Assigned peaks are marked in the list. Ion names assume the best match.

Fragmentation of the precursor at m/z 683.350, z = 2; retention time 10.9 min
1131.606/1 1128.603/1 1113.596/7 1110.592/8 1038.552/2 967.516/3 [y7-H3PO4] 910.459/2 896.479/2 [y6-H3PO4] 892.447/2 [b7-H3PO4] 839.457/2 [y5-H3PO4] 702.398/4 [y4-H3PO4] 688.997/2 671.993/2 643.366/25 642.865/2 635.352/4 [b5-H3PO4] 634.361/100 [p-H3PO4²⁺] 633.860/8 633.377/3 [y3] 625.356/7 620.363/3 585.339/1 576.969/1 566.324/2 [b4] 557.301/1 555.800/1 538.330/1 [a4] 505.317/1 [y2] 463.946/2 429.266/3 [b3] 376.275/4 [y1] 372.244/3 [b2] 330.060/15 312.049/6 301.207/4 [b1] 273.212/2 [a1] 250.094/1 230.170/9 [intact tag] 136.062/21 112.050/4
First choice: [TMT6plex]-AAGHS[Phospho]QEK[TMT6plex] (near certain)
Modifications: a TMT 6/10/11-plex tag on the N-terminus, phosphorylation on S5 and a TMT 6/10/11-plex tag on K8
Theoretical neutral mass: 1364.6855 Da
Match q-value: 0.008
Source protein: Secretogranin-1 (CHGB, P05060)
Protein positions: 221-228
Taxon: Homo sapiens
Precursor neutral mass: 1364.685 Da
Specificity: one end was not made by the enzyme

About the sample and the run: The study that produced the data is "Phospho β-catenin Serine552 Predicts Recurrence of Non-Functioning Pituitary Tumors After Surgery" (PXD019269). Taxonomy: Homo sapiens. Conditions of this sample: material: pituitary tumour tissue; clinical group: non-functioning pituitary tumour; extract: TiO2 phosphopeptide enrichment; tmt channels: non-invasive/non-recurrent (126), invasive (127, 129), recurrent (130); fraction: bRPLC fraction 10. The protease here was trypsin. Precursors were fragmented using HCD; instrument: LTQ Orbitrap.